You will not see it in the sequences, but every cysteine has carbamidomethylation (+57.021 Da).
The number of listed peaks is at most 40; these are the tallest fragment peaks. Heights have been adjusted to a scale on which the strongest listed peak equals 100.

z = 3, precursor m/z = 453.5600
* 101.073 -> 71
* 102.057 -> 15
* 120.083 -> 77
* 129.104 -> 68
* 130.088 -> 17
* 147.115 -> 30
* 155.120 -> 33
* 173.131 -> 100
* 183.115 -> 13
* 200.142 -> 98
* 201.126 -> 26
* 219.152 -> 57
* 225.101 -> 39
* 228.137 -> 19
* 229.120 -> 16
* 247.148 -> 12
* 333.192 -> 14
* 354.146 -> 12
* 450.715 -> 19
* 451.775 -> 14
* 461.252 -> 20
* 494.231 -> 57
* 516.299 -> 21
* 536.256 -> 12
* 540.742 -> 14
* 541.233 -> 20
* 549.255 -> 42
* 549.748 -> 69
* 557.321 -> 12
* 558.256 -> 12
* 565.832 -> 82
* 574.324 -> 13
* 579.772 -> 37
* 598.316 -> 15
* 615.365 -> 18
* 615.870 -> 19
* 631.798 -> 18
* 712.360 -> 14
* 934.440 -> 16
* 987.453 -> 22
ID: SISHEACEAQVK - 0.90
PTMs: only the fixed ones; Molecular formula: C55H91N17O21S; Mass error: +21.0 ppm; Share of listed intensity explained: 34%; Organism: Carnobacterium maltaromaticum
Annotated peaks:
* 101.073 -> 71 <imm(Q)>
* 102.057 -> 15 <imm(E)>
* 120.083 -> 77 <?>
* 129.104 -> 68 <y1-H2O+>
* 130.088 -> 17 <y1-NH3+>
* 147.115 -> 30 <y1+>
* 155.120 -> 33 <?>
* 173.131 -> 100 <a2+>
* 183.115 -> 13 <b2-H2O+>
* 200.142 -> 98 <?>
* 201.126 -> 26 <b2+>
* 219.152 -> 57 <?>
* 225.101 -> 39 <?>
* 228.137 -> 19 <?>
* 229.120 -> 16 <?>
* 247.148 -> 12 <?>
* 333.192 -> 14 <?>
* 354.146 -> 12 <internal SHE>
* 450.715 -> 19 <?>
* 451.775 -> 14 <?>
* 461.252 -> 20 <?>
* 494.231 -> 57 <?>
* 516.299 -> 21 <?>
* 536.256 -> 12 <y9++>
* 540.742 -> 14 <?>
* 541.233 -> 20 <?>
* 549.255 -> 42 <?>
* 549.748 -> 69 <?>
* 557.321 -> 12 <?>
* 558.256 -> 12 <?>
* 565.832 -> 82 <?>
* 574.324 -> 13 <y5+>
* 579.772 -> 37 <y10++>
* 598.316 -> 15 <?>
* 615.365 -> 18 <?>
* 615.870 -> 19 <?>
* 631.798 -> 18 <?>
* 712.360 -> 14 <?>
* 934.440 -> 16 <y8+>
* 987.453 -> 22 <?>

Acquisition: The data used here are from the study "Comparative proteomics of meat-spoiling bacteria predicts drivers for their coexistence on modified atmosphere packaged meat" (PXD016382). Conditions of this sample: material: bacterial cells; medium: meat simulation medium; time: exponential growth phase. Proteins were proteolysed with trypsin. Which instrument and fragmentation? Q Exactive HF-X and HCD.